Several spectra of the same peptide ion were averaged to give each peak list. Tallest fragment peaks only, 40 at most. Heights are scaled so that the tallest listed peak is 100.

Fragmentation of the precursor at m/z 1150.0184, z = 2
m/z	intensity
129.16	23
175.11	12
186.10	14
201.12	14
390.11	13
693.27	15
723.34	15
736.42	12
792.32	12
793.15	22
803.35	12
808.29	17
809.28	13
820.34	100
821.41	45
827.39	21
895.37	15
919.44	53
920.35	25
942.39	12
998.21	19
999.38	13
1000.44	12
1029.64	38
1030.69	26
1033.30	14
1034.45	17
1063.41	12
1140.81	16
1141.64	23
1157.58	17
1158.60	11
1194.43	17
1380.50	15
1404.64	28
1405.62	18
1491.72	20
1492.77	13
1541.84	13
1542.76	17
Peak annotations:
ion	m/z
y_1	175.11
y_3	390.11
y_6	723.34
y_7	820.34
y_8	919.44
y_9	1034.45
y_10	1194.43
y_12	1404.64
y_13	1491.72
b_7	693.27
b_8	808.29
b_9	895.37
b_13	1380.50
y_7-NH3	803.35
precursor-H2O++	1140.81
y_7 13C	821.41
y_8 13C	920.35
y_12 13C	1405.62
y_13 13C	1492.77
Candidates:
* AYGSGKEDSPLC[Carbamidomethyl]DVPGFENTR (confidence 0.99)
Mods: carbamidomethylation on C12; Chemical formula: C97H147N27O36S; Theoretical neutral mass: 2298.0223 Da; Share of listed intensity explained: 57%; Cleavages seen: 10 of 20

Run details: Biological source: Zea mays. Ion dissociation was performed by HCD. The fragment scans are low resolution (about ±0.5 m/z).